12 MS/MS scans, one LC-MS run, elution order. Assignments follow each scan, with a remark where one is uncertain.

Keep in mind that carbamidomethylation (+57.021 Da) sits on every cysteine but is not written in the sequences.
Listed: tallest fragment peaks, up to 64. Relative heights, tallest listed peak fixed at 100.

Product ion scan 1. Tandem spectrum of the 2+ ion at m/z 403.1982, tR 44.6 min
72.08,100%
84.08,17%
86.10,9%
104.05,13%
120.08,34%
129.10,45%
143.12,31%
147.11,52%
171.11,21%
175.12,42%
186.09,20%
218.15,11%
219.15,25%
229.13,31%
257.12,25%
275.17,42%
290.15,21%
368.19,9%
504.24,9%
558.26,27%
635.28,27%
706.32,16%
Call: VAMVDDR 99%
Formula: C32H56N10O12S; Calculated monoisotopic mass: 804.3800 Da; Precursor mass error: +2.3 ppm; Bonds covered: 5 of 6; Observed mass: 804.382 Da; Order taken from the database: V4-D5
Annotated peaks: {"175.12": "y1", "290.15": "y2", "504.24": "y4", "635.28": "y5", "706.32": "y6", "171.11": "b2", "143.12": "a2", "72.08": "V immonium", "104.05": "M immonium"}

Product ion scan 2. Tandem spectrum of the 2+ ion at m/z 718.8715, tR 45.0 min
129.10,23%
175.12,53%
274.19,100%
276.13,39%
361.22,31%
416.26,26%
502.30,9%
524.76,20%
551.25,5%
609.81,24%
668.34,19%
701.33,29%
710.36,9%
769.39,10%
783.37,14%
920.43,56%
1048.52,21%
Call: FAGIKHDHDQLR 99%
Formula: C63H97N21O18; Calculated monoisotopic mass: 1435.7320 Da; Precursor mass error: -2.5 ppm; Bonds covered: 8 of 11; Observed mass: 1435.728 Da; Order taken from the database: F1-A2, H8-D9, Q10-L11
Annotated peaks: {"175.12": "y1", "416.26": "y3", "668.34": "y5", "783.37": "y6", "920.43": "y7", "1048.52": "y8", "524.76": "y8++", "609.81": "y10++", "276.13": "b3", "769.39": "b7", "710.36": "parent-NH3++"}

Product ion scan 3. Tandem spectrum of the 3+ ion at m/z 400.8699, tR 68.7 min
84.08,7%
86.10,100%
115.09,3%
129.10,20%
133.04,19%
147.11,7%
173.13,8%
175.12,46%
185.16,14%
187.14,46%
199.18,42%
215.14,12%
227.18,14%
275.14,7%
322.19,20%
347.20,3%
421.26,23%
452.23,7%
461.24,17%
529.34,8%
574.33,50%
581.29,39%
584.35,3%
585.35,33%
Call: VGHASPACVFR 99%
Formula: C52H81N17O14S; Calculated monoisotopic mass: 1199.5870 Da; Precursor mass error: +0.8 ppm; Bonds covered: 6 of 10; Observed mass: 1199.588 Da; Order taken from the database: V1-S5
Annotated peaks: {"175.12": "y1", "322.19": "y2", "421.26": "y3", "581.29": "y4", "452.23": "b5", "275.14": "b6++", "129.10": "a2", "133.04": "C(cam) immonium"}

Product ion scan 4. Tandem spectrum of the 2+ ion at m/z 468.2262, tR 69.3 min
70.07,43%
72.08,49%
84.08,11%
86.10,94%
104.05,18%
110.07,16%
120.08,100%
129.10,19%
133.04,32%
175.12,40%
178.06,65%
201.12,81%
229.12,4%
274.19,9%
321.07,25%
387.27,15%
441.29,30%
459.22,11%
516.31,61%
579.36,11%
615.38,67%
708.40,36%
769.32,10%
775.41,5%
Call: CCVEIVR 99%
Formula: C37H66N12O12S2; Calculated monoisotopic mass: 934.4365 Da; Precursor mass error: +1.5 ppm; Bonds covered: 6 of 6; Observed mass: 934.438 Da; Order taken from the database: none
Annotated peaks: {"175.12": "y1", "274.19": "y2", "387.27": "y3", "516.31": "y4", "615.38": "y5", "775.41": "y6", "321.07": "b2", "133.04": "a1", "459.22": "parent-H2O++", "201.12": "internal VE-CO", "229.12": "internal VE", "72.08": "V immonium", "86.10": "L/I immonium"}

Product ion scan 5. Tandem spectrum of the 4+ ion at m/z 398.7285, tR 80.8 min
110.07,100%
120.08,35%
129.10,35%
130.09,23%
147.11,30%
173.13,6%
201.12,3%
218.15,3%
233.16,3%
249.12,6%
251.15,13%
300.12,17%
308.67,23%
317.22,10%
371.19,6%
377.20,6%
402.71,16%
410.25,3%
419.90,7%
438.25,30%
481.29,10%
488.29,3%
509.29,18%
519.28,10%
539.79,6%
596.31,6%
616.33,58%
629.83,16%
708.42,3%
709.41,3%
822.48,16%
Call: QLRGASLLHPSDVAK 90%
Formula: C69H118N22O21; Calculated monoisotopic mass: 1590.8842 Da; Precursor mass error: +0.4 ppm; Bonds covered: 6 of 14; Observed mass: 1590.885 Da; Order taken from the database: Q1-L8, S11-D12
Annotated peaks: {"147.11": "y1", "218.15": "y2", "317.22": "y3", "519.28": "y5", "616.33": "y6", "308.67": "y6++", "377.20": "y7++", "129.10": "y1-H2O", "130.09": "y1-NH3", "201.12": "y2-NH3", "438.25": "b4-NH3", "509.29": "b5-NH3", "596.31": "b6-NH3", "708.42": "b7-H2O", "709.41": "b7-NH3", "822.48": "b8-NH3", "629.83": "b12-NH3++", "251.15": "internal LH", "300.12": "internal PSD", "110.07": "H immonium"}

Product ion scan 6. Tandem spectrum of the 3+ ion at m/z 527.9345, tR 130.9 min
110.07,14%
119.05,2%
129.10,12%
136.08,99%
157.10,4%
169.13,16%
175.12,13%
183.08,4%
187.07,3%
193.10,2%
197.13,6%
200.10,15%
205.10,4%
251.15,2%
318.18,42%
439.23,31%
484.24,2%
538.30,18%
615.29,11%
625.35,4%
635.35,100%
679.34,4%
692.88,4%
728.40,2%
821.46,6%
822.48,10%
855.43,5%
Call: AQIDGLEGYPVYTR 60%; else AQVEGLEGYPVYTR 30%
The fragments do not clearly separate these candidates.
Observed mass: 1580.782 Da
Annotated peaks, taking the likeliest candidate: {"175.12": "y1", "439.23": "y3", "538.30": "y4", "635.35": "y5", "318.18": "y5++", "855.43": "y7", "200.10": "b2", "183.08": "b2-NH3", "169.13": "internal PV-CO", "187.07": "internal EG", "197.13": "internal PV", "136.08": "Y immonium"}

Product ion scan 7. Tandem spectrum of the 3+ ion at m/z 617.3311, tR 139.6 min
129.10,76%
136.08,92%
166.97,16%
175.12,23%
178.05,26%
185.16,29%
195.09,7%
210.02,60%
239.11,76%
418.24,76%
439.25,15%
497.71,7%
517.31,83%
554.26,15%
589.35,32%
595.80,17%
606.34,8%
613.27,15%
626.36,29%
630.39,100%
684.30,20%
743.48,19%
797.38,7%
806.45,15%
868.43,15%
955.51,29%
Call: THYYDKADLILVGVSR 90%
Formula: C84H132N22O25; Calculated monoisotopic mass: 1848.9734 Da; Precursor mass error: -1.0 ppm; Bonds covered: 7 of 15; Observed mass: 1848.971 Da; Order taken from the database: T1-H2, Y3-D8, G13-S15
Annotated peaks: {"175.12": "y1", "418.24": "y4", "517.31": "y5", "630.39": "y6", "743.48": "y7", "806.45": "y14++", "239.11": "b2", "497.71": "b8++", "554.26": "b9++", "136.08": "Y immonium"}

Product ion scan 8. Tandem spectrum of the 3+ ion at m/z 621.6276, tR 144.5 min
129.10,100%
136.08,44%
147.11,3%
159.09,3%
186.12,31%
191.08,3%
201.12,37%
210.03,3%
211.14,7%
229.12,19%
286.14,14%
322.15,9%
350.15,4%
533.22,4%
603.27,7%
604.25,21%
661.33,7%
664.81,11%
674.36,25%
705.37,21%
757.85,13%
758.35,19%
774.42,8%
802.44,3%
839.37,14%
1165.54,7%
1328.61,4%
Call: GKYWYDFELKDENR 99%
Formula: C86H119N21O26; Calculated monoisotopic mass: 1861.8635 Da; Precursor mass error: -1.4 ppm; Bonds covered: 7 of 13; Observed mass: 1861.861 Da; Order taken from the database: G1-K2, D6-E8, D11-R14
Annotated peaks: {"533.22": "y4", "661.33": "y5", "774.42": "y6", "1165.54": "y9", "1328.61": "y10", "664.81": "y10++", "757.85": "y11++", "839.37": "y12++", "186.12": "b2", "136.08": "Y immonium", "159.09": "W immonium", "758.35": "y11++ iso1"}

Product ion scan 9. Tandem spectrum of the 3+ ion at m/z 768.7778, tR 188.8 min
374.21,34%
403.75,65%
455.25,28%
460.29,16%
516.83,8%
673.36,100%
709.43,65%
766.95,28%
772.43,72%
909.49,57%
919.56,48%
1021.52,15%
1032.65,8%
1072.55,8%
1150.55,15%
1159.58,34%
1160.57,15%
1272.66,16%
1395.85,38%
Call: LRISPAAPLILSYHVALDQAR 99%
Formula: C105H174N30O28; Calculated monoisotopic mass: 2303.3114 Da; Precursor mass error: +0.1 ppm; Bonds covered: 10 of 20; Observed mass: 2303.312 Da; Order taken from the database: L1-A7, A16-D18, Q19-R21
Annotated peaks: {"374.21": "y3", "673.36": "y6", "772.43": "y7", "909.49": "y8", "455.25": "y8++", "1072.55": "y9", "1159.58": "y10", "1272.66": "y11", "709.43": "b7", "403.75": "b8++", "919.56": "b9", "460.29": "b9++", "1032.65": "b10", "516.83": "b10++", "1395.85": "b13", "766.95": "b14++"}

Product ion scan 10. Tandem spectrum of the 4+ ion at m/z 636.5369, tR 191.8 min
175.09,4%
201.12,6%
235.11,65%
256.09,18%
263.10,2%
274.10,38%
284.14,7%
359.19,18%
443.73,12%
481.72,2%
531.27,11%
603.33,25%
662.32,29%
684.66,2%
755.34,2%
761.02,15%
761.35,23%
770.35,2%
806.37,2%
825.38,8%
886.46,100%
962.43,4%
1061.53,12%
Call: DFNDGREVAGMFLEHYPGMTEK 90%
Formula: C111H163N29O36S2; Calculated monoisotopic mass: 2542.1257 Da; Precursor mass error: -2.8 ppm; Bonds covered: 6 of 21; Observed mass: 2542.118 Da; Order taken from the database: D1-F2, N3-D4, G5-A9, G10-E14, P17-K22
Annotated peaks: {"662.32": "y6", "825.38": "y7", "962.43": "y8", "481.72": "y8++", "770.35": "y13++", "684.66": "y18+++", "761.02": "y20+++", "263.10": "b2", "359.19": "y3-H2O", "761.35": "y13-H2O++", "235.11": "a2"}

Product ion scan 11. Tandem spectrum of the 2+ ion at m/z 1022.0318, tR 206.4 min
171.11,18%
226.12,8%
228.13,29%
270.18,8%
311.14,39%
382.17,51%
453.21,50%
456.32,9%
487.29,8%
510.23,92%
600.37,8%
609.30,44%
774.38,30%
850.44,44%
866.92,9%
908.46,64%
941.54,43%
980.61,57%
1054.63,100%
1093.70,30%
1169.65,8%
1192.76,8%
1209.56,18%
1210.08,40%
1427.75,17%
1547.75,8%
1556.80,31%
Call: KALSSLNNLIDEEEQGGLI 90%
Formula: C87H147N23O33; Calculated monoisotopic mass: 2042.0532 Da; Precursor mass error: -2.0 ppm; Bonds covered: 7 of 18; Observed mass: 2042.049 Da; Order taken from the database: K1-S5, N7-L9, Q15-I19
Annotated peaks: {"487.29": "b5", "600.37": "b6", "941.54": "b9", "1054.63": "b10", "1169.65": "b11", "1427.75": "b13", "1556.80": "b14", "228.13": "internal GGL"}

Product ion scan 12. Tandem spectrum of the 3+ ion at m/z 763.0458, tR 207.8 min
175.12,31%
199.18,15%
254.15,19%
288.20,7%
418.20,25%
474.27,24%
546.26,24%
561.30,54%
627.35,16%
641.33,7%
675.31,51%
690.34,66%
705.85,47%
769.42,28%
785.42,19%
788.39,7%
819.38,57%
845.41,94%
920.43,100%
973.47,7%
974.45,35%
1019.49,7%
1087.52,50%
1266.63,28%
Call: LLQDNFQDLLNQGLEQGGER 90%
Formula: C97H155N29O35; Calculated monoisotopic mass: 2286.1240 Da; Precursor mass error: -3.7 ppm; Bonds covered: 9 of 19; Observed mass: 2286.116 Da; Order taken from the database: L1-D8, G17-E19
Annotated peaks: {"175.12": "y1", "418.20": "y4", "546.26": "y5", "675.31": "y6", "788.39": "y7", "845.41": "y8", "973.47": "y9", "1087.52": "y10", "974.45": "b8", "705.85": "y13-H2O++", "199.18": "a2"}

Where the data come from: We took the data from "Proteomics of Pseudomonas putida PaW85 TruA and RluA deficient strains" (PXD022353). The sample was taken from Pseudomonas putida KT2440. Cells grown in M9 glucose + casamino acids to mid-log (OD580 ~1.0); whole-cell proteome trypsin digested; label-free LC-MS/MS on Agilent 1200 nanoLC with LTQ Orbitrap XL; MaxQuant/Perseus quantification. The sample: strain: PaW85 (KT2440 isogenic); material: whole cells; genotype: wild type; medium: M9 glucose + casamino acids; time: mid-log phase. Digestion protease: trypsin. Instrument used: LTQ Orbitrap XL.